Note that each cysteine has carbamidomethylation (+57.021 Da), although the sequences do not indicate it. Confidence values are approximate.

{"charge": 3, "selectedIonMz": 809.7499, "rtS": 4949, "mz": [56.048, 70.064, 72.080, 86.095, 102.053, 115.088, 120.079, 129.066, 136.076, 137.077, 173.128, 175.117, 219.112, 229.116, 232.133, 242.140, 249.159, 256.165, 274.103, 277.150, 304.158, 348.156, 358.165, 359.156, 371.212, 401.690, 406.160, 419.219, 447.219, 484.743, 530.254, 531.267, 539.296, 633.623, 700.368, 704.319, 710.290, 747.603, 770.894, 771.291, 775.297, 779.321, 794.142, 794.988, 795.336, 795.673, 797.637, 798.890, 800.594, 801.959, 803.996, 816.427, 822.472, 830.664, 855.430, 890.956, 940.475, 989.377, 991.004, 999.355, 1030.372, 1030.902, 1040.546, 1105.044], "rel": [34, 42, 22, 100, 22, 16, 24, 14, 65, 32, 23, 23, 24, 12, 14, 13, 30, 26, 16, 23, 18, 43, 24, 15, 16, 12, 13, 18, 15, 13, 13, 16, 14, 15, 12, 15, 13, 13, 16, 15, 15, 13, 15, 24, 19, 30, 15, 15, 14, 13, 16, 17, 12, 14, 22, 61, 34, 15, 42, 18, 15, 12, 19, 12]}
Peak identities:
175.117 → y1
816.427 → y8
855.430 → y16 2+
890.956 → y17 2+
940.475 → y18 2+
991.004 → y19 2+
1040.546 → y20 2+
1105.044 → y21 2+
219.112 → b2
348.156 → b3
447.219 → b4
530.254 → b5-H2O
700.368 → b7-H2O
129.066 → internal-AG
229.116 → internal-EV
70.064 → P immonium
72.080 → V immonium
86.095 → L/I immonium
102.053 → E immonium
120.079 → F immonium
136.076 → Y immonium
Peptide: FAEVTVAVQLPAEYAGSGQAQIR, carrying a sodium ion in place of a proton (+21.982 Da) at an undetermined site (prob. 0.25)
Measured neutral mass: 2426.228 Da

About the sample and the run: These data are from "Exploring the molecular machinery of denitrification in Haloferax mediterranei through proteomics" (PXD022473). Material from Haloferax mediterranei ATCC 33500 was analysed. Sample details: strain: R-4 (ATCC 33500); material: membrane fraction (detergent micelles); genotype: wild type; treatment: anaerobic with 50 mM nitrate (denitrifying); time: 6 days anaerobic incubation; medium: 20% salt water with 0.5% yeast extract; extract: Triton X-100 solubilised membrane proteins; method: reversed-phase peptide LC, positive ESI QTOF, Auto MS/MS. Cleaved with trypsin. Fragmented by CID.